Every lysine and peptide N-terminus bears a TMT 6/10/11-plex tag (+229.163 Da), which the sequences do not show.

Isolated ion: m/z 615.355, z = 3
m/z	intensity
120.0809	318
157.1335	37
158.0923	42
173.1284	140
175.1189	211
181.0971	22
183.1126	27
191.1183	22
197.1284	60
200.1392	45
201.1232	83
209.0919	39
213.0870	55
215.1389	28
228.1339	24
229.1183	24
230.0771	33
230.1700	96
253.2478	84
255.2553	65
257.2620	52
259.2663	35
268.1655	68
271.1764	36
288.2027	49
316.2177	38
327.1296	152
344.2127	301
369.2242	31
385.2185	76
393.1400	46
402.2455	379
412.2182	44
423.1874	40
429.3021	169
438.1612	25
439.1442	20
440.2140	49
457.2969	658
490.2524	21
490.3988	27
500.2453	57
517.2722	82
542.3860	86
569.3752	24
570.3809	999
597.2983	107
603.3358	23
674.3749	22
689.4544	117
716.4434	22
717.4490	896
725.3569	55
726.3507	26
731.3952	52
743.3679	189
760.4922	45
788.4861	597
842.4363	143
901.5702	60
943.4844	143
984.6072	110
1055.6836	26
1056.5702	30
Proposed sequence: NLLFALTVEPDNLR
Confidence: confident, 99%
Competing matches: none
Modifications: only the fixed ones
Formula: C81[13C]4H139N20[15N]O24
Theoretical neutral mass: 1843.0406 Da
Matched intensity: 89%
Bond coverage: 12 of 13
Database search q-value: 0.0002
Source protein: hydroxyacylglutathione hydrolase (KIW84_021973, A0A9D5B4P6)
Protein's organism: Pisum sativum
Observed mass: 1843.043 Da
Identified fragments: F immonium (120.0809); y1-NH3 (158.0923); internal TV-CO (173.1284); y1 (175.1189); internal TV-H2O (183.1126); internal LT-H2O (197.1284); internal NL-CO (200.1392); internal TV (201.1232); internal PD (213.0870); internal LT (215.1389); internal NL (228.1339); internal VE (229.1183); internal DN (230.0771); intact tag (230.1700); y2-NH3 (271.1764); y2 (288.2027); a1 (316.2177); internal PDN (327.1296); b1 (344.2127); y3-NH3 (385.2185); y3 (402.2455); a2 (429.3021); internal PDNL (440.2140); b2 (457.2969); y4-NH3 (500.2453); y4 (517.2722); a3 (542.3860); b3 (570.3809); y5-NH3 (597.2983); a4 (689.4544); b4 (717.4490); y6-H2O (725.3569); y6 (743.3679); a5 (760.4922); b5 (788.4861); y7 (842.4363); b6 (901.5702); y8 (943.4844); b7-H2O (984.6072); y9 (1056.5702)

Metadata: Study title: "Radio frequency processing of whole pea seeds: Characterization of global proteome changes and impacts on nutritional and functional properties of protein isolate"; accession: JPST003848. Sample species: Lathyrus oleraceus subsp. oleraceus. The sample: material: seed protein isolate. Proteins were subjected to digestion with trypsin. Acquisition was done on Q Exactive.